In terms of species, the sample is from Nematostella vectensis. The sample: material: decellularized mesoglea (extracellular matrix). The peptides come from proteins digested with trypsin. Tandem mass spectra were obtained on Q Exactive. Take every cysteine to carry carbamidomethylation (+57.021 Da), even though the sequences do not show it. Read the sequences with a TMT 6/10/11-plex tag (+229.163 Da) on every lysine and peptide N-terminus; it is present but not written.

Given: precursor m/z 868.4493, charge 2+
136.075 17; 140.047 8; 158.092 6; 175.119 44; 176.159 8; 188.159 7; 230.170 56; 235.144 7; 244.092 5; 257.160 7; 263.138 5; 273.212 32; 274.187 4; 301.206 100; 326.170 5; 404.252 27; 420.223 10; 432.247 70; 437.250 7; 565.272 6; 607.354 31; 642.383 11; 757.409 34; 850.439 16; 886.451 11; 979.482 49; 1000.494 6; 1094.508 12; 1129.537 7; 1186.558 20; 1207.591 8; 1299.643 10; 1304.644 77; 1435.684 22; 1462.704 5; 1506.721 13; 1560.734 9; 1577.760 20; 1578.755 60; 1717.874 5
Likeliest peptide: AMPLDENEGIYVR
Assignment confidence: almost certain, 99%
Calculated mass: 1734.8814 Da; Error: +1.5 ppm; Share of listed intensity explained: 84%; Precursor neutral mass: 1734.884 Da
Ions assigned:
y1	175.119
y2	274.187
y3	437.250
y5	607.354
y7	850.439
y8	979.482
y9	1094.508
y10	1207.591
y11	1304.644
y12	1435.684
b1	301.206
b2	432.247
b4	642.383
b5	757.409
b6	886.451
b7	1000.494
b8	1129.537
b9	1186.558
b10	1299.643
b11	1462.704
y1-17	158.092
y2-17	257.160
y3-17	420.223
a1	273.212
a2	404.252
int. YV-28	235.144
int. EN	244.092
int. YV	263.138
int. PLD	326.170
Imm-Y	136.075
whole tag	230.170